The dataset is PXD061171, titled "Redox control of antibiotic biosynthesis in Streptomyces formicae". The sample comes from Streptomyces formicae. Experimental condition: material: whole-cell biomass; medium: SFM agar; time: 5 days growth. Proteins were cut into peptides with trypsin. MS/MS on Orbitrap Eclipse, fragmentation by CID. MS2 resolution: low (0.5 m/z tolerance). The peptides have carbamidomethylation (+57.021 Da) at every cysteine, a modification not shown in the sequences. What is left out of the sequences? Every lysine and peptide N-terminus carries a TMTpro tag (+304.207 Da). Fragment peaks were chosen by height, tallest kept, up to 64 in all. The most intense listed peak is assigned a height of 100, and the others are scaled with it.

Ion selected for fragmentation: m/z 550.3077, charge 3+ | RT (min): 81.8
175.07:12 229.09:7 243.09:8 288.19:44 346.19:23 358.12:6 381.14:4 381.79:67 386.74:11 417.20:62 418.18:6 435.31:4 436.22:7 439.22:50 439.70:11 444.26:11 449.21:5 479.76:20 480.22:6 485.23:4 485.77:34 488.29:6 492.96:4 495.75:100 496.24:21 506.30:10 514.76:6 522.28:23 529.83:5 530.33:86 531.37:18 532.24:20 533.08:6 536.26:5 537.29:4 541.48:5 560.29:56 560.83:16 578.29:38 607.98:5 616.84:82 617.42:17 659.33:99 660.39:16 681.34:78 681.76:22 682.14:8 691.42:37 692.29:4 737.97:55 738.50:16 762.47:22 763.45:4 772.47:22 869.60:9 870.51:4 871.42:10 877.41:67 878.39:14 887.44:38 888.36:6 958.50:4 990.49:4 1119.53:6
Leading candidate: SGELADLELEIR
ID confidence: 99%
Modifications: only the fixed ones; Chemical formula: C65[13C]7H122N16[15N]2O25; Monoisotopic mass: 1647.9004 Da; Matched intensity: 75%; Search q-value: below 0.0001; Precursor neutral mass: 1647.901 Da; Residues whose order the peaks leave open: S1-G2
Fragment annotation:
* 175.07 = y1
* 288.19 = y2
* 346.19 = b4^2+
* 386.74 = y6^2+
* 417.20 = y3
* 418.18 = y3 13C
* 435.31 = y7-18^2+
* 439.22 = b6^2+
* 444.26 = y7^2+
* 449.21 = b2
* 479.76 = y8^2+
* 495.75 = b7^2+
* 530.33 = y4
* 531.37 = y4 13C
* 536.26 = y9^2+
* 560.29 = b8^2+ or b3-18
* 578.29 = b3
* 607.98 = b9-18^2+
* 616.84 = b9^2+
* 659.33 = y5
* 660.39 = y5 13C
* 681.34 = b10^2+
* 691.42 = b4
* 692.29 = b4 13C
* 737.97 = b11^2+
* 762.47 = b5
* 763.45 = b5 13C
* 772.47 = y6
* 877.41 = b6
* 878.39 = b6 13C
* 887.44 = y7
* 888.36 = y7 13C
* 958.50 = y8
* 990.49 = b7
* 1119.53 = b8